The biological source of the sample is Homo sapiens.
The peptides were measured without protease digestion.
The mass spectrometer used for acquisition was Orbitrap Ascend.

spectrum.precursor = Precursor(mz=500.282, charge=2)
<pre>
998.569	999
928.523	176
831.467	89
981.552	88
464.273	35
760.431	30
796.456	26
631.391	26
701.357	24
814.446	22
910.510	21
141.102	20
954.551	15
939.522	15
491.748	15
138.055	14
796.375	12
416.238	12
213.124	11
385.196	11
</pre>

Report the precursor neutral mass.
998.549 Da, found by subtracting 1.00728 from the m/z and multiplying the difference by 2.

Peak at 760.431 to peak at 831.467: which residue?
A difference of 71.036 is observed; it matches alanine (A), residue mass 71.037.

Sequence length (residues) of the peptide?
Number of residues: 10.

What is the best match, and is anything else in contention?
1. APAEGKRLSA [99%]

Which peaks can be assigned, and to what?
141.102 (a2+); 416.238 (y8++); 631.391 (y6+); 760.431 (y7+); 814.446 (y8-NH3+); 831.467 (y8+); 910.510 (b9+); 928.523 (y9+)

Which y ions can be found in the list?
y6, y7, y8 and y9.

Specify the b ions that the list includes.
b9.

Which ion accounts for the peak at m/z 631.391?
The annotation at m/z 631.391 is y6+, which stands for the last 6 residues (GKRLSA), charge 1+.